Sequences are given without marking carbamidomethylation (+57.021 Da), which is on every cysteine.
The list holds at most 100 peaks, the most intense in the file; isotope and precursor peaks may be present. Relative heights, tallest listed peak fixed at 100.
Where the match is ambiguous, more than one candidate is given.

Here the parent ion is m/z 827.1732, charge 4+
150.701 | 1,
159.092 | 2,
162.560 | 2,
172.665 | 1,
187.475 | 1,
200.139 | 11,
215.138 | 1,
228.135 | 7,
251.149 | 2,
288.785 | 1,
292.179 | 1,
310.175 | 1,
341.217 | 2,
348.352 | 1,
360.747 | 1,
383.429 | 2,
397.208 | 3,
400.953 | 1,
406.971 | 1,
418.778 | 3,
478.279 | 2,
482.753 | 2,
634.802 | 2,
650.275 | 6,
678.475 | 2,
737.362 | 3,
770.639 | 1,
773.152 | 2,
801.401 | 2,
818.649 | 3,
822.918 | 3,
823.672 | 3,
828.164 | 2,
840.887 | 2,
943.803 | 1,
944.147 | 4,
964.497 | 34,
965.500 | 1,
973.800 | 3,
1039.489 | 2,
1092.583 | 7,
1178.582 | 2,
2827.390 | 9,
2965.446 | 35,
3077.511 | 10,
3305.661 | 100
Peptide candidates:
* NIIHGSDSVDSANKEISLWFKPEELVSYK [90%]
Mods: none
Calculated monoisotopic mass: 3304.6616 Da
Precursor error: +0.6 ppm
Matched intensity: 74%
Source protein: Nucleoside diphosphate kinase (LOC113068434, A0A6P6MKJ0)
Order not fixed by the main ion series: N1-I2, G5-D7, S8-F20, P22-V26, Y28-K29
Identified fragments: 159.092 imm. W, 200.139 a2, 228.135 b2, 310.175 y2, 341.217 b3, 397.208 y3, 478.279 b4, 482.753 y8++, 737.362 b7, 822.918 p-NH3++++, 964.497 y8, 965.500 y8 isotope, 1092.583 y9, 2965.446 y26, 3305.661 p

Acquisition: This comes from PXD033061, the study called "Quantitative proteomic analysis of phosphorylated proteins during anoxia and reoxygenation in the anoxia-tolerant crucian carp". Sample organism: Carassius carassius. Conditions of this sample: material: brain; extract: phosphopeptides (TiO2 enrichment). The proteins were cleaved with trypsin. Instrument: Q Exactive.